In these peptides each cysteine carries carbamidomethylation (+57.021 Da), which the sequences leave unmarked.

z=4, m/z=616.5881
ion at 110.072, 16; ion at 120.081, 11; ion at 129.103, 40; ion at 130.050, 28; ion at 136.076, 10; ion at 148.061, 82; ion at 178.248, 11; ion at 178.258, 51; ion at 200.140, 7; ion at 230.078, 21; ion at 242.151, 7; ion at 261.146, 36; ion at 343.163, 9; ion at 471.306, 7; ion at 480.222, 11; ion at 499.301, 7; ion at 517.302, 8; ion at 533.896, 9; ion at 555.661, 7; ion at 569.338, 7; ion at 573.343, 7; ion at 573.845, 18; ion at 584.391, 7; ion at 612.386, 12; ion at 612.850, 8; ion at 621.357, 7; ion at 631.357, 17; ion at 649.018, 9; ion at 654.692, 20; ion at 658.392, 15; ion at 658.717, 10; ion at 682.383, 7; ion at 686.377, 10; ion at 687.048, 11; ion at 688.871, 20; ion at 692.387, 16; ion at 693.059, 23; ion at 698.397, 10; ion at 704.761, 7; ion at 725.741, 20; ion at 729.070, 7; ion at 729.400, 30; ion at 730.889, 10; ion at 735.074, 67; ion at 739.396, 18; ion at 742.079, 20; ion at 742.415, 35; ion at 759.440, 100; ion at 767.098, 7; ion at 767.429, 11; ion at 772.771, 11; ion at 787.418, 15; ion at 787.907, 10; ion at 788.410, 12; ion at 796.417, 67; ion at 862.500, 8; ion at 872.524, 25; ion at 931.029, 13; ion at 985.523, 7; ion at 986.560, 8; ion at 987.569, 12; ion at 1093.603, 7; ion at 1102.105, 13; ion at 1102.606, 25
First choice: NDIHGLRKVIDDTNITRLQLE
Conf.: 99%
Formula: C105H179N33O35
Calculated mass: 2462.3241 Da
Precursor mass error: -0.3 ppm
Intensity explained: 64%
Cleavages seen: 15 of 20
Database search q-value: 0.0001
Protein: Keratin, type I cytoskeletal 18 (KRT18, P05783)
Residues: 180-200
Species: Homo sapiens
Precursor neutral mass: 2462.323 Da
Fragment ions:
ion at 110.072, 16 "imm(H)"; ion at 120.081, 11 "?"; ion at 129.103, 40 "?"; ion at 130.050, 28 "y1-18"; ion at 136.076, 10 "?"; ion at 148.061, 82 "y1"; ion at 178.248, 11 "?"; ion at 178.258, 51 "?"; ion at 200.140, 7 "?"; ion at 230.078, 21 "b2"; ion at 242.151, 7 "LQ internal"; ion at 261.146, 36 "y2"; ion at 343.163, 9 "b3"; ion at 471.306, 7 "?"; ion at 480.222, 11 "b4"; ion at 499.301, 7 "TRLQ internal"; ion at 517.302, 8 "b9^2"; ion at 533.896, 9 "?"; ion at 555.661, 7 "?"; ion at 569.338, 7 "?"; ion at 573.343, 7 "?"; ion at 573.845, 18 "b10^2"; ion at 584.391, 7 "?"; ion at 612.386, 12 "?"; ion at 612.850, 8 "?"; ion at 621.357, 7 "?"; ion at 631.357, 17 "b11^2"; ion at 649.018, 9 "?"; ion at 654.692, 20 "b17^3"; ion at 658.392, 15 "y5"; ion at 658.717, 10 "?"; ion at 682.383, 7 "?"; ion at 686.377, 10 "?"; ion at 687.048, 11 "?"; ion at 688.871, 20 "b12^2"; ion at 692.387, 16 "b18^3"; ion at 693.059, 23 "?"; ion at 698.397, 10 "?"; ion at 704.761, 7 "?"; ion at 725.741, 20 "?"; ion at 729.070, 7 "?"; ion at 729.400, 30 "?"; ion at 730.889, 10 "b13-17^2"; ion at 735.074, 67 "b19^3"; ion at 739.396, 18 "b13^2"; ion at 742.079, 20 "?"; ion at 742.415, 35 "y6-17"; ion at 759.440, 100 "y6"; ion at 767.098, 7 "?"; ion at 767.429, 11 "?"; ion at 772.771, 11 "b20^3"; ion at 787.418, 15 "b14-18^2"; ion at 787.907, 10 "b14-17^2"; ion at 788.410, 12 "b14-17^2 isotope"; ion at 796.417, 67 "b14^2"; ion at 862.500, 8 "?"; ion at 872.524, 25 "y7"; ion at 931.029, 13 "?"; ion at 985.523, 7 "?"; ion at 986.560, 8 "y8"; ion at 987.569, 12 "?"; ion at 1093.603, 7 "b19-17^2"; ion at 1102.105, 13 "b19^2"; ion at 1102.606, 25 "b19^2 isotope"

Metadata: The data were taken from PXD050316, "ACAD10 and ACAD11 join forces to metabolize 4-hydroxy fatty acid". Species: Homo sapiens. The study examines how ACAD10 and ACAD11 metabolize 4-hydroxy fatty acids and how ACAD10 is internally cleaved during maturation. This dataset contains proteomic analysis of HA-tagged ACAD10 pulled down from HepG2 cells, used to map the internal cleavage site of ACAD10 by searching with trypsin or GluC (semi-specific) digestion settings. Experimental condition: material: cell lysate affinity pull-down; extract: anti-HA pull-down. Proteolytic enzyme: Glu-C. Recorded with HCD fragmentation (instrument: Orbitrap Fusion Lumos).